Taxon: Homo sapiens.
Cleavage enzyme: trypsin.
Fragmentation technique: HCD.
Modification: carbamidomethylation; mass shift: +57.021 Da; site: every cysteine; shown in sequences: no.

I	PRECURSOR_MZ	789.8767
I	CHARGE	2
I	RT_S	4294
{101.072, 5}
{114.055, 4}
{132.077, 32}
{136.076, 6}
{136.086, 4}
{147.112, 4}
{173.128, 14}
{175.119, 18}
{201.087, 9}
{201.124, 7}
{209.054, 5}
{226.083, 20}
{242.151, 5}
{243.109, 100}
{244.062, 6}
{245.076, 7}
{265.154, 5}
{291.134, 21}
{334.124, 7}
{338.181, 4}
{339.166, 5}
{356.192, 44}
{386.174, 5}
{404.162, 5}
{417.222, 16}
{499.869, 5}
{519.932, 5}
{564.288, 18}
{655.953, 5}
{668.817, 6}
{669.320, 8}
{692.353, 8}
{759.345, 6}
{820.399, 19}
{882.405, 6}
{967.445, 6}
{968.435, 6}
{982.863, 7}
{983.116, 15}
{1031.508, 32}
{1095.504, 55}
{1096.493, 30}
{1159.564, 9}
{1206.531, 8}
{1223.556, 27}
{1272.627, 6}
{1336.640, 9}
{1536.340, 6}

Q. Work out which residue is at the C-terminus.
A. That is arginine (R).

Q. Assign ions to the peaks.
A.
175.119 y1
417.222 y3
564.288 y4
692.353 y5
820.399 y6
967.445 y7
1095.504 y9
1223.556 y10
1336.640 y11
668.817 y11^2
243.109 b2
356.192 b3
759.345 b7
1159.564 y10-CH4SO
1206.531 y10-NH3
226.083 b2-NH3
338.181 b3-H2O
339.166 b3-NH3
242.151 int. QL
404.162 int. M[Oxidation]QQ
101.072 immonium Q
669.320 y11^2+i

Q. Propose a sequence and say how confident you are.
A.
1. NQLQGAM[Oxidation]QQFNQR, probability 0.99

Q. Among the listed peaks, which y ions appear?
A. y1, y3, y4, y5, y6, y7, y9, y10 and y11.